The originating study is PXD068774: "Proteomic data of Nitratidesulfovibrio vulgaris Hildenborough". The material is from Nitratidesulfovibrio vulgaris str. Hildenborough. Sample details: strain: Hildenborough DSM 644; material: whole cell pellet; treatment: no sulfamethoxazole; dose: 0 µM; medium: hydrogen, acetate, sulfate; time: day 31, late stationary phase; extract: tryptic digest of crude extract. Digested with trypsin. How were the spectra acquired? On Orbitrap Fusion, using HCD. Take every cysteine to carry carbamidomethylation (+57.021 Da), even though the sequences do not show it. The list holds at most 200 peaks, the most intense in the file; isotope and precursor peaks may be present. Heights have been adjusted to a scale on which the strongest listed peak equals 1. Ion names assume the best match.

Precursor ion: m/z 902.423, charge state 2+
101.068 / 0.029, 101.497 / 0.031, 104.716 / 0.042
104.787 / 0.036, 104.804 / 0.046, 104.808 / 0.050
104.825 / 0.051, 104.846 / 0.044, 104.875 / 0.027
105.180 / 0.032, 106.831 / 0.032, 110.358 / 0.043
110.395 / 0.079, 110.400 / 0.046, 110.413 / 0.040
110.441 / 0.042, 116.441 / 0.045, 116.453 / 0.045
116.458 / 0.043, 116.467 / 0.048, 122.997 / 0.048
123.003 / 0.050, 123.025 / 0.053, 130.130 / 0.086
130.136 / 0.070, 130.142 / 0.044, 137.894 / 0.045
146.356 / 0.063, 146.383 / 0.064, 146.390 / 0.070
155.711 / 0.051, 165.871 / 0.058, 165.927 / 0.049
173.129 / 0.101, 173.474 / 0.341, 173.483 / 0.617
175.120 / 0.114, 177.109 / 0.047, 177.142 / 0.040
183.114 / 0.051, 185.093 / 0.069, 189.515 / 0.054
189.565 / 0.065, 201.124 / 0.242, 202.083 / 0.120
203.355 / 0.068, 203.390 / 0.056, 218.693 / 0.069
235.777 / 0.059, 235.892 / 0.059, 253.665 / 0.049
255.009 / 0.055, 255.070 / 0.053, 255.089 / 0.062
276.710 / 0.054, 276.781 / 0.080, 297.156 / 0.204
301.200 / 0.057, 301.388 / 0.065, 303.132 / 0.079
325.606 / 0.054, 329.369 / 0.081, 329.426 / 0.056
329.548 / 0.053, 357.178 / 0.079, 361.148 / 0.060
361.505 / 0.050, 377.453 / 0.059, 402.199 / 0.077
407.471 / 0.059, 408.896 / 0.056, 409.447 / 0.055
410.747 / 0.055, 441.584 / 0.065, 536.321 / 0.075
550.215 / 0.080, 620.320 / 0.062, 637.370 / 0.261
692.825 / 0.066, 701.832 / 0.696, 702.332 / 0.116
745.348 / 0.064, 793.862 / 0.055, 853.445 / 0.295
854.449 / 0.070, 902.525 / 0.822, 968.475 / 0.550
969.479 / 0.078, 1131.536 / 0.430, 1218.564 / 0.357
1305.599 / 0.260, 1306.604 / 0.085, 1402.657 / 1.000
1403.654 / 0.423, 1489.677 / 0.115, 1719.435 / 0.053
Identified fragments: 173.129 a2; 175.120 y1; 183.114 b2-H2O; 185.093 int. SP; 201.124 b2; 202.083 int. NS; 297.156 b3-H2O; 303.132 int. TNS; 402.199 b4; 536.321 y4; 550.215 int. PSSYD; 637.370 y5; 692.825 y12-H2O²⁺; 701.832 y12²⁺; 702.332 y12²⁺+i; 745.348 y13²⁺; 793.862 y14-NH3²⁺; 853.445 y7; 854.449 y7+i; 968.475 y8; 969.479 y8+i; 1131.536 y9; 1218.564 y10; 1305.599 y11; 1306.604 y11+i; 1402.657 y12; 1403.654 y12+i; 1489.677 y13
Putative peptide: VTNSPSSYDTDTFTIR (0.99)
Molecular formula: C77H118N20O30; Bonds covered: 11 of 15; From protein: Hemolysin-type calcium-binding repeat protein (DVU_1012, Q72DB7); Species: Nitratidesulfovibrio vulgaris